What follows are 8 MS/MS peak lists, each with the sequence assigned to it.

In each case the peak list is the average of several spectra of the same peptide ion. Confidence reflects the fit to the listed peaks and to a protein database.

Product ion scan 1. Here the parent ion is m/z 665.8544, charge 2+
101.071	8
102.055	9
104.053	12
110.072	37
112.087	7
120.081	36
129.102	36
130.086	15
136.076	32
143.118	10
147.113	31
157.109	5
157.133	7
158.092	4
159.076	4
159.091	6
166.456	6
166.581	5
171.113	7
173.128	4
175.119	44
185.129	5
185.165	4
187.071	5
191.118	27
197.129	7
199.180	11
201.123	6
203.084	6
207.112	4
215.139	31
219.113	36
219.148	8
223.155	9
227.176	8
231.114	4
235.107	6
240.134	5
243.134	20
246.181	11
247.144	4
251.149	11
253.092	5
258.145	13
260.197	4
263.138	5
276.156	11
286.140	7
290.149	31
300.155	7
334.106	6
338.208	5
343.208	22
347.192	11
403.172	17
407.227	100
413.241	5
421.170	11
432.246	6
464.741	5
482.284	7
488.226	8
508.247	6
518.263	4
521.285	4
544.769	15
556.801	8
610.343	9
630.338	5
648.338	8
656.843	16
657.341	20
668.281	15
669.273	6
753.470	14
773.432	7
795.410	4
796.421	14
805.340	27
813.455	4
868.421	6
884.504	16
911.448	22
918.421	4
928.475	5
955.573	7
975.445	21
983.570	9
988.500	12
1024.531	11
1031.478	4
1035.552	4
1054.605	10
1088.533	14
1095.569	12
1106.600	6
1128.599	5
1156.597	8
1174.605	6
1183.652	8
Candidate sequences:
1. AFALDWQRPAR | 99%
Modified residues: none; Calculated monoisotopic mass: 1329.6942 Da; Share of listed intensity explained: 41%; From protein: Respiratory nitrate reductase 1 alpha chain (narG, P09152)
Fragment assignments:
  101.071 Imm-Q
  112.087 Imm-R-NH3
  120.081 Imm-F
  157.109 y1-H2O
  158.092 y1-NH3
  159.091 Imm-W
  175.119 y1
  191.118 a2
  219.113 b2
  290.149 b3
  300.155 internal-ALD
  343.208 y3
  407.227 y6(2+)
  464.741 y7(2+)
  482.284 y4-NH3
  518.263 b5
  521.285 y8(2+)
  556.801 y9(2+)
  610.343 y5-NH3
  630.338 y10(2+)
  656.843 precursor-H2O(2+)
  657.341 precursor-NH3(2+)
  796.421 y6-NH3
  813.455 y6
  911.448 y7-NH3
  928.475 y7
  988.500 b8
  1024.531 y8-NH3
  1095.569 y9-NH3
  1128.599 a10
  1156.597 b10

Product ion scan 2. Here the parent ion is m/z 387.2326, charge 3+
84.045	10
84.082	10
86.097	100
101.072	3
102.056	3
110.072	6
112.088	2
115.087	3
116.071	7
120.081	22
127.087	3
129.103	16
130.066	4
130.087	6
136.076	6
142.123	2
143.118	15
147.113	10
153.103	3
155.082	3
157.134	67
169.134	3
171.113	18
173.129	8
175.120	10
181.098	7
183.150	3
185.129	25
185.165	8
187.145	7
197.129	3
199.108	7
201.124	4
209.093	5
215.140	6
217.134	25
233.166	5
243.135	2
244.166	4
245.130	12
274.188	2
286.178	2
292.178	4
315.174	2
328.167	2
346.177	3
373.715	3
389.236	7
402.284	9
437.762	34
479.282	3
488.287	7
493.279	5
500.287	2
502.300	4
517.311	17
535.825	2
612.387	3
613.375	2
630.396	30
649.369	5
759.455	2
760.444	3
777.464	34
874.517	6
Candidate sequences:
1. ALTPFIDRVK | 99%
Modified residues: none; Calculated monoisotopic mass: 1158.6761 Da; Share of listed intensity explained: 79%; From protein: Chaperone protein HtpG (htpG, P0A6Z3)
Fragment assignments:
  84.082 Imm-K-NH3
  86.097 Imm-L/I
  112.088 Imm-R-NH3
  120.081 Imm-F
  129.103 y1-H2O
  130.087 y1-NH3
  147.113 y1
  157.134 a2
  171.113 internal-TP-CO
  181.098 internal-TP-H2O
  185.129 b2
  187.145 internal-LT-CO
  197.129 internal-LT-H2O
  199.108 internal-TP
  215.140 internal-LT
  217.134 internal-PF-CO
  245.130 internal-PF
  286.178 b3
  292.178 y7(3+)
  328.167 internal-TPF-H2O
  346.177 internal-TPF
  389.236 y6(2+)
  402.284 y3
  437.762 y7(2+)
  479.282 y8-H2O(2+)
  488.287 y8(2+)
  500.287 y4-NH3
  517.311 y4
  535.825 y9-H2O(2+)
  612.387 y5-H2O
  613.375 y5-NH3
  630.396 y5
  759.455 y6-H2O
  760.444 y6-NH3
  777.464 y6
  874.517 y7

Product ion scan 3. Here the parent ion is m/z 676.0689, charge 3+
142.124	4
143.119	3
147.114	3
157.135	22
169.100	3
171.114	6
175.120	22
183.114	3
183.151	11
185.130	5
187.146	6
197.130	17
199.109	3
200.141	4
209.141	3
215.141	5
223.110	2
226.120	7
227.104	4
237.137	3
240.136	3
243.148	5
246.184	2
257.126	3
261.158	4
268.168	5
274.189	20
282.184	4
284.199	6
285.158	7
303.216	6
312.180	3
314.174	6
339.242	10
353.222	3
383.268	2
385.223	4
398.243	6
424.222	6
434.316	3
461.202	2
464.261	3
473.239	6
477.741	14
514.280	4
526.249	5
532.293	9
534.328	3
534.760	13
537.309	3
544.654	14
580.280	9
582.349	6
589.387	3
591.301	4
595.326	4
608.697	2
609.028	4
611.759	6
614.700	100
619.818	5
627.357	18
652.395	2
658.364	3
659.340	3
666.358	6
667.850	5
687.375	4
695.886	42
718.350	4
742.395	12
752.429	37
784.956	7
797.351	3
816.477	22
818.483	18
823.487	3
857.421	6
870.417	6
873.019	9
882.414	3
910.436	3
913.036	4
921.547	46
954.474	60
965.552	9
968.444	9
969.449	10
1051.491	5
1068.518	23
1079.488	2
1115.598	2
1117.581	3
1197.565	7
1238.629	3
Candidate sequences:
1. AIPLKLHGENIPARLEVR | 99%
Modified residues: none; Calculated monoisotopic mass: 2025.1847 Da; Share of listed intensity explained: 45%; From protein: DNA ligase (ligA, P15042)
Fragment assignments:
  157.135 a2
  175.120 y1
  185.130 b2
  274.189 y2
  282.184 b3
  339.242 internal-PLK
  385.223 y3-H2O
  534.328 y9(2+)
  537.309 b10(2+)
  582.349 y15(3+)
  589.387 internal-PLKLH
  614.700 y16(3+)
  627.357 y11(2+)
  652.395 y17(3+)
  687.375 y12-NH3(2+)
  695.886 y12(2+)
  752.429 y13(2+)
  816.477 y14(2+)
  823.487 y7-NH3
  873.019 y15(2+)
  913.036 y16-NH3(2+)
  921.547 y16(2+)

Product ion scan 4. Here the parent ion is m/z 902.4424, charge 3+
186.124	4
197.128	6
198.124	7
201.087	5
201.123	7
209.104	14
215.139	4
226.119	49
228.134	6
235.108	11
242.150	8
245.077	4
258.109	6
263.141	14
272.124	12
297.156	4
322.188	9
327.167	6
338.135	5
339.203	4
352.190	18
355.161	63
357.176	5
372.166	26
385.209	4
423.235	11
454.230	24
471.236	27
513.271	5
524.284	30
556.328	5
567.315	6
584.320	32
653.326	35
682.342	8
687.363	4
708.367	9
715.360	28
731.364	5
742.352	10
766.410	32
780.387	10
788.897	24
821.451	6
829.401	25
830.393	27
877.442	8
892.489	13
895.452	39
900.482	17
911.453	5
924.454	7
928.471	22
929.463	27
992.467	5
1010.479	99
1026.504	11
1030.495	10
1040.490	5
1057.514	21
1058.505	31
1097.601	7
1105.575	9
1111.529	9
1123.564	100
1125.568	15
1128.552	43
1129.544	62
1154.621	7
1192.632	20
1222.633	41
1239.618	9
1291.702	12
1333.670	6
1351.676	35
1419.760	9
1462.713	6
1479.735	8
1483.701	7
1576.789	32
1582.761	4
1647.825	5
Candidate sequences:
1. AHYVLMN[+0.9840]VEAPQEVIDELETTFR | 99%
Modified residues: deamidation on N7; Calculated monoisotopic mass: 2704.3054 Da; Share of listed intensity explained: 75%; From protein: Small ribosomal subunit protein bS6 (rpsF, P02358)
Fragment assignments:
  198.124 internal-PQ-CO
  201.087 internal-EA
  209.104 b2
  226.119 internal-PQ
  245.077 internal-DE
  258.109 internal-QE
  263.141 internal-YV
  297.156 internal-APQ
  322.188 y2
  327.167 y5(2+)
  355.161 internal-PQE
  357.176 internal-QEV
  372.166 b3
  423.235 y3
  454.230 internal-PQEV
  471.236 b4
  524.284 y4
  556.328 a5
  567.315 internal-PQEVI
  584.320 b5
  653.326 y5
  682.342 internal-PQEVID
  687.363 a6
  715.360 b6
  731.364 y12-H2O(2+)
  742.352 b13(2+)
  766.410 y6
  780.387 y13-NH3(2+)
  788.897 y13(2+)
  830.393 b7
  877.442 y7-H2O
  895.452 y7
  911.453 b8-H2O
  929.463 b8
  992.467 y8-H2O
  1010.479 y8
  1030.495 a9
  1040.490 b9-H2O
  1058.505 b9
  1111.529 b10-H2O
  1123.564 y9
  1129.544 b10
  1222.633 y10
  1333.670 y11-H2O
  1351.676 y11
  1462.713 y12-NH3
  1479.735 y12
  1483.701 b13
  1576.789 y13
  1582.761 b14
  1647.825 y14

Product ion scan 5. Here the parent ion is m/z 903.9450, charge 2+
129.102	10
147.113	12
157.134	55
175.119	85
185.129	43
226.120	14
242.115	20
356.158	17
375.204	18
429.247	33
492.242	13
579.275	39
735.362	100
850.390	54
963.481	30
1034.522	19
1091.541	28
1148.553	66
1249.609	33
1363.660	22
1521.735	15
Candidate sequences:
1. ALTGTNTGGAIDGVSTTDR | 99%
Modified residues: none; Calculated monoisotopic mass: 1805.8755 Da; Share of listed intensity explained: 83%; From protein: Ferrienterobactin receptor (fepA, P05825)
Fragment assignments:
  157.134 a2
  175.119 y1
  185.129 b2
  492.242 y4
  579.275 y5
  735.362 y7
  850.390 y8
  963.481 y9
  1034.522 y10
  1091.541 y11
  1148.553 y12
  1249.609 y13
  1363.660 y14
  1521.735 y16

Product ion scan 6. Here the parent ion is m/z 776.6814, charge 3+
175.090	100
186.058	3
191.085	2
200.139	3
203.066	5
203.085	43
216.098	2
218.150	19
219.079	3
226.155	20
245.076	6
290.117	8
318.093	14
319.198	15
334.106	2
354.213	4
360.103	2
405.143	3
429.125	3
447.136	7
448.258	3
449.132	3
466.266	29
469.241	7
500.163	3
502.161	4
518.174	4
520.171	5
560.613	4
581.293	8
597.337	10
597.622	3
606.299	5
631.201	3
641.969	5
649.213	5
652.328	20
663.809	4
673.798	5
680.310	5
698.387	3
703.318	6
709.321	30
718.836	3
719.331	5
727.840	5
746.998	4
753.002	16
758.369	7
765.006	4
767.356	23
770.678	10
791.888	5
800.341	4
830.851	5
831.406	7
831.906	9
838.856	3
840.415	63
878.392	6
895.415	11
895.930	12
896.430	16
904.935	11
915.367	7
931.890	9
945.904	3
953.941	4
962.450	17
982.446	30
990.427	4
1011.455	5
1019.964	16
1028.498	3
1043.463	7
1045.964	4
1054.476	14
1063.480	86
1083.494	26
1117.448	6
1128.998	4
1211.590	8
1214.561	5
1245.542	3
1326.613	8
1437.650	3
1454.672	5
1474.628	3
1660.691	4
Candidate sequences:
1. AMSDDEPKQDKTSQDADFTAK | 99%
Modified residues: none; Calculated monoisotopic mass: 2327.0223 Da; Share of listed intensity explained: 90%; From protein: Sec-independent protein translocase protein TatA (tatA, P69428)
Fragment assignments:
  175.090 a2
  191.085 internal-MS-CO
  200.139 y2-H2O
  203.066 internal-SD
  203.085 b2
  216.098 internal-SQ
  218.150 y2
  219.079 internal-MS
  226.155 internal-PK
  245.076 internal-DE
  290.117 b3
  318.093 internal-SDD
  319.198 y3
  334.106 internal-MSD
  354.213 internal-PKQ
  360.103 internal-DDE
  405.143 b4
  447.136 internal-SDDE
  448.258 y4-H2O
  449.132 internal-MSDD
  466.266 y4
  469.241 internal-PKQD
  502.161 b5-H2O
  520.171 b5
  581.293 y5
  597.337 internal-PKQDK
  606.299 y11(2+)
  631.201 b6-H2O
  649.213 b6
  652.328 y6
  663.809 y12(2+)
  673.798 b12(2+)
  680.310 y18(3+)
  698.387 internal-PKQDKT
  709.321 y19(3+)
  718.836 y13-H2O(2+)
  719.331 y13-NH3(2+)
  727.840 y13(2+)
  753.002 y20(3+)
  767.356 y7
  770.678 precursor-H2O(3+)
  791.888 y14(2+)
  831.406 y15-H2O(2+)
  831.906 y15-NH3(2+)
  838.856 b15(2+)
  840.415 y15(2+)
  878.392 y8-NH3
  895.415 y8
  895.930 y16-H2O(2+)
  896.430 y16-NH3(2+)
  904.935 y16(2+)
  931.890 b17(2+)
  953.941 y17-NH3(2+)
  962.450 y17(2+)
  982.446 y9
  1011.455 y18-NH3(2+)
  1019.964 y18(2+)
  1054.476 y19-H2O(2+)
  1063.480 y19(2+)
  1083.494 y10
  1117.448 b10
  1128.998 y20(2+)
  1211.590 y11
  1245.542 b11
  1326.613 y12
  1437.650 y13-NH3
  1454.672 y13

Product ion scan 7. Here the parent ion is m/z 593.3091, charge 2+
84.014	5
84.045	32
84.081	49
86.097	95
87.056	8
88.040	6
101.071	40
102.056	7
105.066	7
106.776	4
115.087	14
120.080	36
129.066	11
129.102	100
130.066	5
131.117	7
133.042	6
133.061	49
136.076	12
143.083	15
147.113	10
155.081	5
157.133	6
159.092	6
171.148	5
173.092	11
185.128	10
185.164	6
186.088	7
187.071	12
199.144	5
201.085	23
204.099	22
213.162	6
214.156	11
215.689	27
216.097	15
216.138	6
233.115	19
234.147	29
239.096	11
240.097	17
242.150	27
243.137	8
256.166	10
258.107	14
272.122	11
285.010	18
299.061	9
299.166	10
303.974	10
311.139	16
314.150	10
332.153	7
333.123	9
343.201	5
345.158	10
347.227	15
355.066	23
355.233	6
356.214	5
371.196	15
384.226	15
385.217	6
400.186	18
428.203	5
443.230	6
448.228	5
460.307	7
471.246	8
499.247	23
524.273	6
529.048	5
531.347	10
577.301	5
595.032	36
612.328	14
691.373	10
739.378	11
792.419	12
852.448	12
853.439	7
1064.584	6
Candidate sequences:
1. AEAQVIIEQAN | 99%
Modified residues: none; Calculated monoisotopic mass: 1184.6037 Da; Share of listed intensity explained: 33%; From protein: ATP synthase subunit b (atpF, P0ABA0)
Fragment assignments:
  84.045 Imm-E-H2O
  86.097 Imm-L/I
  87.056 Imm-N
  101.071 Imm-Q
  102.056 Imm-E
  133.061 y1
  173.092 a2
  186.088 y2-H2O
  187.071 y2-NH3
  201.085 b2
  204.099 y2
  272.122 b3
  299.166 internal-AQV
  332.153 y3
  356.214 internal-IIE
  371.196 internal-IEQ
  400.186 b4
  471.246 a5
  499.247 b5
  612.328 b6

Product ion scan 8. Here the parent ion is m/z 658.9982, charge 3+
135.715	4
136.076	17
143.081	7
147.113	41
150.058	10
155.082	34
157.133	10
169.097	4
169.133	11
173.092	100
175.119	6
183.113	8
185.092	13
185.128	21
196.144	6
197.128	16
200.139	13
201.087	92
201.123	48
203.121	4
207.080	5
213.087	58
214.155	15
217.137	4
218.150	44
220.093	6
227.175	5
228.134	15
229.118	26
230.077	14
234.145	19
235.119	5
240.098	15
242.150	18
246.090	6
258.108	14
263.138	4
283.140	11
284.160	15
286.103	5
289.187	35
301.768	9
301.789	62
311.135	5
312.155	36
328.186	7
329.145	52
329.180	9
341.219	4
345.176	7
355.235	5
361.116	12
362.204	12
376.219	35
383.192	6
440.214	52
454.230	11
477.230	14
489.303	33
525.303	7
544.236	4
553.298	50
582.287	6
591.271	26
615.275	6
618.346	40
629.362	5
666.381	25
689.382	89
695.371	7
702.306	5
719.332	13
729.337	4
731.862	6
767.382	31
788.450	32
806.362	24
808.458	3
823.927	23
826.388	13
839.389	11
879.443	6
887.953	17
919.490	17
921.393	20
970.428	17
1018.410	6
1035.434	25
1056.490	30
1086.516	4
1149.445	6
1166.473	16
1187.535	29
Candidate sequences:
1. AEQLAEREEMVAELSAAK | 99%
Modified residues: none; Calculated monoisotopic mass: 1973.9728 Da; Share of listed intensity explained: 51%; From protein: DNA recombination protein RmuC (rmuC, P0AG71)
Fragment assignments:
  143.081 internal-AA
  147.113 y1
  157.133 internal-LA-CO
  173.092 a2
  185.128 internal-LA
  200.139 y2-H2O
  201.087 b2
  201.123 y2-NH3
  214.155 internal-QL-CO
  218.150 y2
  240.098 internal-EQ-H2O
  242.150 internal-QL
  258.108 internal-EQ
  289.187 y3
  311.135 b3-H2O
  329.145 b3
  376.219 y4
  489.303 y5
  544.236 internal-EREE
  618.346 y6
  689.382 y7
  731.862 y13(2+)
  767.382 y14(2+)
  788.450 y8
  823.927 y15(2+)
  887.953 y16(2+)
  919.490 y9
  1056.490 b9
  1187.535 b10

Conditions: Taxon: Escherichia coli. Tandem mass spectra were obtained by HCD.